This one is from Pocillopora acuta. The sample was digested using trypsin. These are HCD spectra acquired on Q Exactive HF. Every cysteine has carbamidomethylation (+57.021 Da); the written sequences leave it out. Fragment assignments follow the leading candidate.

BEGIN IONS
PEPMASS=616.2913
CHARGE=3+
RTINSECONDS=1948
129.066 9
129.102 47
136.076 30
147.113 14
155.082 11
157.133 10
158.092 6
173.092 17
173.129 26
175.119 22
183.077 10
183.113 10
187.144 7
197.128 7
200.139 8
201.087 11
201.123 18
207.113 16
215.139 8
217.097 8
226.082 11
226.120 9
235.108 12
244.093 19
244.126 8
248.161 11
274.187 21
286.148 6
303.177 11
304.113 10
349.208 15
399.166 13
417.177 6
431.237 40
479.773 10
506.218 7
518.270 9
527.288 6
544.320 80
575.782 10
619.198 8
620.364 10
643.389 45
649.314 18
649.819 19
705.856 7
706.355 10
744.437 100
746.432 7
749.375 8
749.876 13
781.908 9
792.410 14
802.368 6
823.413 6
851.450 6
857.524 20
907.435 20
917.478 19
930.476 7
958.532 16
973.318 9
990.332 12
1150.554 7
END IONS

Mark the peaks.
y1 175.119
y2 303.177
y3 431.237
y4 544.320
y5 643.389
y6 744.437
y7 857.524
b2 129.066
y1-NH3 158.092
y2-NH3 286.148
y4-NH3 527.288
b3-NH3 226.082
b9-NH3 973.318

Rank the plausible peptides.
GANEDMENELTVLQQR
Confidence in the match: confident
Another precursor seems to contribute: EAFSLFDKDGDGTITTK, charge 3, m/z 615.64; its peaks: y1 147.113, b2 201.087, y2 248.161, y3 349.208, y6 620.364, y8 792.410, y9 907.435, y11 1150.554